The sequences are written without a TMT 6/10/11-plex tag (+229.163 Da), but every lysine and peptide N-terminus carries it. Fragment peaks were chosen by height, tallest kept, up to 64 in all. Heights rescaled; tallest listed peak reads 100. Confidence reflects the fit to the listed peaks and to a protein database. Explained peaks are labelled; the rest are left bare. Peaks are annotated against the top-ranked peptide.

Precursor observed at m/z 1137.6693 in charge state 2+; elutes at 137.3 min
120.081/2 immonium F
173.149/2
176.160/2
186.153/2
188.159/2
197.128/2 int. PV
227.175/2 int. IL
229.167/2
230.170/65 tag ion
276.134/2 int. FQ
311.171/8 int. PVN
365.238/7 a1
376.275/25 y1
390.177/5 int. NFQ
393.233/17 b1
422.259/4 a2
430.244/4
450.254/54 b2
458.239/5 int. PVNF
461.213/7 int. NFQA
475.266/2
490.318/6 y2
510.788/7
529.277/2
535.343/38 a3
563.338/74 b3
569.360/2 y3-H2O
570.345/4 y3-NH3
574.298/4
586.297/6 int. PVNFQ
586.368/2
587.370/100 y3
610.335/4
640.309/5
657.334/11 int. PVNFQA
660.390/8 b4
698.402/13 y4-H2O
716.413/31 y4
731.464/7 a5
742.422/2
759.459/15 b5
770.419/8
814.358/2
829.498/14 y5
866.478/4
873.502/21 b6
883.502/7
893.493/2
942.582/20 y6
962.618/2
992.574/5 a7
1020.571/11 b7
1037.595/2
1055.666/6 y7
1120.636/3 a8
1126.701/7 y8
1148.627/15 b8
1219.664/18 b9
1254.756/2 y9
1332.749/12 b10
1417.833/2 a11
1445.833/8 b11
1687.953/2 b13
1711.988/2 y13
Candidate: YGLPVNFQAILIEPNK
Estimated confidence: 99%
Elemental formula: C102[13C]8H174N22[15N]2O27
Calculated mass: 2273.3189 Da
Precursor error: +2.2 ppm
Species: Drosophila melanogaster
Neutral mass: 2273.324 Da

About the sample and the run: The sample material stems from Drosophila melanogaster. Sample conditions: run type: fraction series; strain: w1118; material: thorax (skeletal muscle), male; mixed conditions: age 1 week and 8 weeks; fraction: 12. enzyme=trypsin. Instrument: Orbitrap Fusion (fragmentation by HCD).